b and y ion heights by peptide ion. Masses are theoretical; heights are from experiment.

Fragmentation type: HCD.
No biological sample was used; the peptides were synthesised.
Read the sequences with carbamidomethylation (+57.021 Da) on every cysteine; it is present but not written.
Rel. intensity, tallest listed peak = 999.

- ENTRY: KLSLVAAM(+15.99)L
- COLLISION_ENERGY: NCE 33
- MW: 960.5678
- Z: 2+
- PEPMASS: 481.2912
[132.102,250] (y1+)|[242.186,60] (b2+)|[271.189,10] (b5++)|[279.137,370] (y2+)|[306.708,120] (b6++)|
[329.218,40] (b3+)|[342.226,80] (b7++)|[350.174,90] (y3+)|[421.212,40] (y4+)|[442.302,40] (b4+)|
[520.280,10] (y5+)|[541.371,270] (b5+)|[612.408,629] (b6+)|[683.445,999] (b7+)|[830.480,100] (b8+)
END

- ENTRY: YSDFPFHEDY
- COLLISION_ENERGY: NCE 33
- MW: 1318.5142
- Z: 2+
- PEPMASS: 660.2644
[182.081,140] (y1+)|[251.103,330] (b2+)|[297.108,40] (y2+)|[366.130,569] (b3+)|[404.169,60] (y6++)|
[477.703,20] (y7++)|[513.198,20] (b4+)|[563.210,759] (y4+)|[610.251,10] (b5+)|[710.278,160] (y5+)|
[807.331,999] (y6+)|[894.378,10] (b7+)|[954.399,380] (y7+)|[1023.421,20] (b8+)|[1069.426,220] (y8+)|
[1138.448,80] (b9+)|[1156.458,240] (y9+)
END

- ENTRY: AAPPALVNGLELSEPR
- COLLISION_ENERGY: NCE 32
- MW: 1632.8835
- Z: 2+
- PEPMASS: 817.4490
[272.172,120] (y2+)|[488.246,10] (y4+)|[521.308,20] (b6+)|[601.330,20] (y5+)|[620.377,10] (b7+)|
[697.886,60] (y13++)|[730.373,20] (y6+)|[746.412,999] (y14++)|[900.479,30] (y8+)|[1014.521,70] (y9+)|
[1113.590,50] (y10+)|[1226.674,30] (y11+)|[1297.711,20] (y12+)|[1394.764,60] (y13+)
END

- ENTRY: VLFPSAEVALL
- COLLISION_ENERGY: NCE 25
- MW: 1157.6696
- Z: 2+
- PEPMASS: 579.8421
[132.102,420] (y1+)|[213.160,350] (b2+)|[245.186,440] (y2+)|[316.223,40] (y3+)|[360.228,110] (b3+)|
[615.350,30] (b6+)|[744.393,240] (b7+)|[799.456,180] (y8+)|[843.461,320] (b8+)|[914.498,999] (b9+)|
[946.524,80] (y9+)|[1027.582,180] (b10+)
END

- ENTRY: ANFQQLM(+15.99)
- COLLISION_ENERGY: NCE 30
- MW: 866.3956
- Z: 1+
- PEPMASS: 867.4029
[166.053,879] (y1+)|[186.087,899] (b2+)|[279.137,659] (y2+)|[333.156,999] (b3+)|[407.196,410] (y3+)|
[461.214,609] (b4+)|[535.254,110] (y4+)|[589.273,639] (b5+)|[682.323,110] (y5+)|[702.357,290] (b6+)
END

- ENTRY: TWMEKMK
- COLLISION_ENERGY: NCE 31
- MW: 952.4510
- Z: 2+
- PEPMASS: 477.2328
[147.113,70] (y1+)|[278.153,100] (y2+)|[288.134,370] (b2+)|[333.669,10] (y5++)|[406.248,140] (y3+)|
[419.175,20] (b3+)|[426.709,120] (y6++)|[535.291,170] (y4+)|[666.331,999] (y5+)|[807.353,20] (b6+)|
[852.411,100] (y6+)
END

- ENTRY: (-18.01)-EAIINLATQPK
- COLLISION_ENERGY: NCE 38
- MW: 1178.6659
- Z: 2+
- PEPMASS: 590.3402
[147.113,190] (y1+)|[183.076,40] (b2+)|[244.166,999] (y2+)|[296.160,170] (b3+)|[372.224,80] (y3+)|
[409.245,140] (b4+)|[473.272,200] (y4+)|[523.287,60] (b5+)|[544.309,400] (y5+)|[636.372,130] (b6+)|
[657.393,230] (y6+)|[771.436,340] (y7+)|[884.520,70] (y8+)
END

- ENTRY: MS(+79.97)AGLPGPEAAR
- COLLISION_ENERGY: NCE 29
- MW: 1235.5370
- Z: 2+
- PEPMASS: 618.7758
[175.119,20] (y1+)|[299.046,20] (b2+)|[317.193,10] (y3+)|[349.185,80] (y7++)|[405.727,10] (y8++)|
[427.105,50] (b4+)|[543.289,20] (y5+)|[600.310,50] (y6+)|[697.363,999] (y7+)|[810.447,20] (y8+)|
[867.468,50] (y9+)|[938.505,30] (y10+)
END